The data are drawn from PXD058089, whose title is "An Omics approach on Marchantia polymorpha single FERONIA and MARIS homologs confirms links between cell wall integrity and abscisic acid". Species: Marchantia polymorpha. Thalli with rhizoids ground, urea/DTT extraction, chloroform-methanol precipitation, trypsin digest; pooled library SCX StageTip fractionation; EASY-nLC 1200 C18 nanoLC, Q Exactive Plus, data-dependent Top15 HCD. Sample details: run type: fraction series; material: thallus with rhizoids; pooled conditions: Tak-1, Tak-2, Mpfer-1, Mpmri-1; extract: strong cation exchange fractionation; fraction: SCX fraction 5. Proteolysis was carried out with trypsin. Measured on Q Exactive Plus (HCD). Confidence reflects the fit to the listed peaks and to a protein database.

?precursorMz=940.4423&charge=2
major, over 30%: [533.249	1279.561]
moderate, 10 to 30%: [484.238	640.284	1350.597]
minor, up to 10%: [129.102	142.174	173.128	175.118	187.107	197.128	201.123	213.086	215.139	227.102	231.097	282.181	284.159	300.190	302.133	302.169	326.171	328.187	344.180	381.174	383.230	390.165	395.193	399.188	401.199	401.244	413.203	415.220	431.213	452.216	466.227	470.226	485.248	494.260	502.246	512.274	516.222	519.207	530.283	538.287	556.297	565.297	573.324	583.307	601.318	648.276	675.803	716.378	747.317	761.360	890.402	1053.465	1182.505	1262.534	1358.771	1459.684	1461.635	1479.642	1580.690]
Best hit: VSLTEAPEYEIDPC(cam)TR
Assignment confidence: 99%
Calculated monoisotopic mass: 1878.8669 Da; Precursor error: +1.6 ppm; Matched intensity: 83%; Bonds covered: 12 of 15; Protein: 4-hydroxy-3-methylbut-2-en-1-yl diphosphate synthase (ferredoxin), chloroplastic (AXG93_4874s1380, A0A176WGN2); Order not shown by the fragments: V1-S2, P13-T15
Fragment ions: 173.128: int. SL-CO, 175.118: y1, 187.107: b2, 197.128: int. LT-H2O, 201.123: int. SL, 213.086: int. DP, 215.139: int. LT, 227.102: int. PE, 231.097: int. TE, 282.181: b3-H2O, 284.159: int. SLT-H2O, 300.190: b3, 302.133: int. TEA, 302.169: int. SLT, 326.171: int. IDP, 344.180: int. LTE, 383.230: b4-H2O, 390.165: int. PEY, 399.188: int. TEAP, 415.220: int. LTEA, 431.213: int. SLTE, 512.274: b5-H2O, 516.222: y4-NH3, 519.207: int. PEYE, 530.283: b5, 533.249: y4, 573.324: a6, 583.307: b6-H2O, 601.318: b6, 640.284: y10++, 648.276: y5, 675.803: y11++, 747.317: int. PEYEID, 761.360: y6, 890.402: y7, 1053.465: y8, 1182.505: y9, 1262.534: y10-NH3, 1279.561: y10, 1350.597: y11, 1461.635: y12-H2O, 1479.642: y12, 1580.690: y13